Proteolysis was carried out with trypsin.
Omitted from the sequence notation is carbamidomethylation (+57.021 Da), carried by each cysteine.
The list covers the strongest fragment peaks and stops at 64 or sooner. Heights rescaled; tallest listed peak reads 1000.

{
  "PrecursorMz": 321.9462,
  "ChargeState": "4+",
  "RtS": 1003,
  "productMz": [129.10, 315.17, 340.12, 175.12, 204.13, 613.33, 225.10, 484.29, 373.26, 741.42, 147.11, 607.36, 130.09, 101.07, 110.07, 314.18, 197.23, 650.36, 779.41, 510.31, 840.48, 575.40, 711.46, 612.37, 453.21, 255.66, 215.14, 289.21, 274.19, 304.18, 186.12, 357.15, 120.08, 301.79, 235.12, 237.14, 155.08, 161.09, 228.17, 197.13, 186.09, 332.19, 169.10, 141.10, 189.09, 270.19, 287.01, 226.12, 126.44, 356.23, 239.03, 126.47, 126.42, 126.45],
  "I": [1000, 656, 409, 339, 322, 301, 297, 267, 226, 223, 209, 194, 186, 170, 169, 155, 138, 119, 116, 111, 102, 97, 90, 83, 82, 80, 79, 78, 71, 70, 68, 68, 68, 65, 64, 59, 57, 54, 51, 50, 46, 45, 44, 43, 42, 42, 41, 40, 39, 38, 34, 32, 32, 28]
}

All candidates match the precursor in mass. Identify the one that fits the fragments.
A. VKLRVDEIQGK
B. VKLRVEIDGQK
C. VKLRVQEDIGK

A, peptide VKLRVDEIQGK. In terms of matched b and y ions, the counts are 7 for A, 3 for B and 3 for C.

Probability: 0.99
Ions assigned: y1 = 147.11, y2 = 204.13, y3 = 332.19, b2 = 228.17, b6 = 711.46, b6^2 = 356.23, b7 = 840.48, y1-H2O = 129.10, y1-NH3 = 130.09, y2-H2O = 186.12, y3-H2O = 314.18, y3-NH3 = 315.17, internal-LRVD = 484.29, imm(Q) = 101.07
Apparently also in the isolation window: SHDIPGAPHVVR, 4+, precursor 321.93. Ions: y1 = 175.12, b2 = 225.10, y2 = 274.19, b3 = 340.12, y3 = 373.26, b4 = 453.21, y4 = 510.31, y5 = 607.36